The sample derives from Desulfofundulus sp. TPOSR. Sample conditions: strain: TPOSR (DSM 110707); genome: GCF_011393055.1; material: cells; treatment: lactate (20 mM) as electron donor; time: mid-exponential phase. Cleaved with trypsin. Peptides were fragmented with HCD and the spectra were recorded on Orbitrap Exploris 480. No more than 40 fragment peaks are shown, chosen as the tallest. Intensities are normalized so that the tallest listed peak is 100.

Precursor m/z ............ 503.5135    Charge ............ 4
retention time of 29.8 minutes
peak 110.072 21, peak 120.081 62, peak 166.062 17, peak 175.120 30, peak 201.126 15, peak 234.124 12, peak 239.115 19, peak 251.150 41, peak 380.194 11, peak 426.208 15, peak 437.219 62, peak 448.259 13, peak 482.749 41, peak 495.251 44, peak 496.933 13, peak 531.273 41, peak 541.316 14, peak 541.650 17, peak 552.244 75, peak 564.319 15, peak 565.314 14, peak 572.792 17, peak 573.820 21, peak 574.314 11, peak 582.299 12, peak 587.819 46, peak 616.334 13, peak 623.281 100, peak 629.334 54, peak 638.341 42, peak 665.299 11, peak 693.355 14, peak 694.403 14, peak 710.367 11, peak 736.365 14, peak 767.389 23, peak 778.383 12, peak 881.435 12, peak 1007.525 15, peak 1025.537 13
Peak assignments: {"110.072": "imm. H", "120.081": "imm. F", "175.120": "y1", "251.150": "b2", "380.194": "b3", "426.208": "b7²⁺", "437.219": "y3", "482.749": "b8²⁺", "531.273": "b9²⁺", "552.244": "y4", "587.819": "b10²⁺", "623.281": "y5", "629.334": "b11-H2O²⁺", "638.341": "b11²⁺", "736.365": "y6"}
Match: IHEEGERIPLTIADFDR (confidence 0.99)
Chemical formula: C88H139N25O29 | Calculated monoisotopic mass: 2010.0171 Da | Error: +3.9 ppm | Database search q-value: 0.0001 | Neutral mass: 2010.025 Da | Residues whose order the peaks leave open: I1-H2, E4-R7, F15-D16